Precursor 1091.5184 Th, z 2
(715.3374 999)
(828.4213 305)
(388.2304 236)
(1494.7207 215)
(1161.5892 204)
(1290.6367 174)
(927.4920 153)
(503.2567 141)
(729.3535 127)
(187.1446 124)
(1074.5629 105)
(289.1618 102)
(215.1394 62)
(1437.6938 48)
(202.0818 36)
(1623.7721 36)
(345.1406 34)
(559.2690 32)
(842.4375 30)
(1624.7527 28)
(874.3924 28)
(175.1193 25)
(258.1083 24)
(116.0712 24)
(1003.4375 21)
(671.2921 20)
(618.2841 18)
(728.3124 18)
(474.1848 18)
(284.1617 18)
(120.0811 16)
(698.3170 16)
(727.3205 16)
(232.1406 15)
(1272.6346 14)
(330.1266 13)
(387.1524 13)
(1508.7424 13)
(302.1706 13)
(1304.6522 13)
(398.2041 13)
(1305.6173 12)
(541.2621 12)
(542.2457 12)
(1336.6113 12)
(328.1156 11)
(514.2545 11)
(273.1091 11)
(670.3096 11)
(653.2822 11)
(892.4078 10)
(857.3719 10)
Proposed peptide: TLSNE(me)EGFESFVIPDDVGGR
Assignment confidence: 90%
Alternative assignments: none
PTMs: methylation on E5
Monoisotopic mass: 2181.0226 Da
Explained intensity: 92%
Bond coverage: 17 of 19
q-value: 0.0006
Precursor neutral mass: 2181.022 Da
Stretches of unproven order: T1-L2, N4-E5
Fragment ions: y7 at 715.3374, y8 at 828.4213, y4 at 388.2304, y14 at 1494.7207, y11 at 1161.5892, y12 at 1290.6367, y9 at 927.4920, y5 at 503.2567, a2 at 187.1446, y10 at 1074.5629, y3 at 289.1618, b2 at 215.1394, y13 at 1437.6938, int. SN at 202.0818, y15 at 1623.7721, int. SNE(me) at 345.1406, b5 at 559.2690, b8-H2O at 874.3924, y1 at 175.1193, int. NE(me) at 258.1083, b9-H2O at 1003.4375, b6-NH3 at 671.2921, y6 at 618.2841, b7-NH3 at 728.3124, int. SNE(me)E at 474.1848, b3-H2O at 284.1617, imm. F at 120.0811, y7-NH3 at 698.3170, b7-H2O at 727.3205, y2 at 232.1406, int. NE(me)E at 387.1524, b3 at 302.1706, b4-H2O at 398.2041, b5-H2O at 541.2621, b5-NH3 at 542.2457, b12-H2O at 1336.6113, int. PDD at 328.1156, int. E(me)E at 273.1091, b6-H2O at 670.3096, b8 at 892.4078

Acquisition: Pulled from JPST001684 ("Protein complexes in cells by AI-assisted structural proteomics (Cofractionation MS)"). The sample under study is from Bacillus subtilis subsp. subtilis str. 168. Experimental condition: strain: 168. Digestion enzyme: trypsin. Run on Q Exactive.